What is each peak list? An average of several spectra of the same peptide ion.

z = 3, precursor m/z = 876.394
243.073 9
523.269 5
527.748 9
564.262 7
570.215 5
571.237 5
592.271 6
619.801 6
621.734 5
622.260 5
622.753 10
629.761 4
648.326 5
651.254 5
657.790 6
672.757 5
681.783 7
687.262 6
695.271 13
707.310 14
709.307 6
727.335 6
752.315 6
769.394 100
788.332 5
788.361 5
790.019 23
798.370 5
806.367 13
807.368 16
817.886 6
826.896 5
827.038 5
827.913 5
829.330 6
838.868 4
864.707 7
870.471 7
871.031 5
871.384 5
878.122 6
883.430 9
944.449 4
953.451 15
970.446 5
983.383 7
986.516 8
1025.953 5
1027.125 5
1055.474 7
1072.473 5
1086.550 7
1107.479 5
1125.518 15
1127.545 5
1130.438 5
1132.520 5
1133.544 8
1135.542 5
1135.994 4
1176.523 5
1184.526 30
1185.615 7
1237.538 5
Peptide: MQPGYDHSYYFIATFVDDHIAH
Estimated confidence: confident
PTMs: none | Calculated monoisotopic mass: 2626.1587 Da | Matched intensity: 34% | Stretches of unproven order: M1-Q2, D6-H7, S8-Y10, D18-H22
Peak labels:
592.271,y(5)
707.310,y(6)
806.367,y(7)
953.451,y(8)
527.748,y(9)(2+)
1125.518,y(10)
619.801,y(11)(2+)
1025.953,y(17)(2+)
1107.479,y(18)(2+)
1135.994,y(19)(2+)
1184.526,y(20)(2+)
790.019,y(20)(3+)
829.330,b(7)
621.734,b(10)(2+)
695.271,b(11)(2+)
788.361,y(7)-H2O
243.073,b(2)-NH3
570.215,PGYDH internal

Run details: The sample was taken from Zea mays. The technique used to fragment the peptides was CID.